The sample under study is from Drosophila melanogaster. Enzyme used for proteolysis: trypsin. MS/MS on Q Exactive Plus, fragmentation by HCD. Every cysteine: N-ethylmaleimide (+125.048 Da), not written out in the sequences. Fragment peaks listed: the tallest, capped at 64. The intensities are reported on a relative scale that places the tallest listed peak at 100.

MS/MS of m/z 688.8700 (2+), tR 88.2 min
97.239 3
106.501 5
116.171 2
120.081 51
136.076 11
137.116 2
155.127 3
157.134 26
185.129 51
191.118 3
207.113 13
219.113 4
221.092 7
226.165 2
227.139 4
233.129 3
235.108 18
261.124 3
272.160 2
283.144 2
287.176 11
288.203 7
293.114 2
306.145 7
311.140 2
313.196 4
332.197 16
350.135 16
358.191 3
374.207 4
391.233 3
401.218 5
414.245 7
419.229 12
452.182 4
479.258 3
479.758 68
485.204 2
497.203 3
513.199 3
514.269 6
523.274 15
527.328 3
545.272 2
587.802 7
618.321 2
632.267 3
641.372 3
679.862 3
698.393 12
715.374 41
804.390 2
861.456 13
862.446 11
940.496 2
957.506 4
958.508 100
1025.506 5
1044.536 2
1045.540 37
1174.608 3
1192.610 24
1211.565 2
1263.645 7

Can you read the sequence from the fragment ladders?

The precursor m/z of 688.8700 at charge 2+ translates to a neutral mass of 1375.725 Da.

y series read C-terminus first; origin at water plus a proton (19.018):
y1 155.127: +136.109 = K(+8.01)
y2 226.165: +71.038 = A
y3 313.196: +87.031 = S
y4 414.245: +101.049 = T
y5 527.328: +113.083 = L/I
y6 641.372: +114.044 = N
y7 698.393: +57.021 = G
y8 861.456: +163.063 = Y
y9 958.508: +97.052 = P
y10 1045.540: +87.032 = S
y11 1192.610: +147.070 = F
y12 1263.645: +71.035 = A
Delta mass, final y ion to intact peptide (MH+): 113.09 = L/I

b ions: N-terminus first, starting mass one proton (1.007):
b2 185.129: +184.122 = a gap consistent with A + L/I
b3 332.197: +147.068 = F
b4 419.229: +87.032 = S

Peptide: IAFSPYGNITSAK[+8.0142] | calculated mass: 1375.723 Da. The steps do not tell L from I, so the letters chosen there are not shown by the ladders.

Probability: 0.99
Peak labels:
mz,ion
120.081,Imm-F
136.076,Imm-Y
137.116,y1-H2O
155.127,y1
157.134,a2
185.129,b2
191.118,AF-CO internal
207.113,FS-CO internal
219.113,AF internal
221.092,YG internal
226.165,y2
233.129,PY-CO internal
235.108,FS internal
261.124,PY internal
306.145,AFS internal
313.196,y3
332.197,b3
391.233,a4
401.218,b4-H2O
414.245,y4
419.229,b4
479.758,y9++
514.269,y10-H2O++
523.274,y10++
527.328,y5
545.272,PYGNI internal
587.802,y11-H2O++
641.372,y6
679.862,precursor-H2O++
698.393,y7
861.456,y8
940.496,y9-H2O
958.508,y9
1045.540,y10
1174.608,y11-H2O
1192.610,y11
1263.645,y12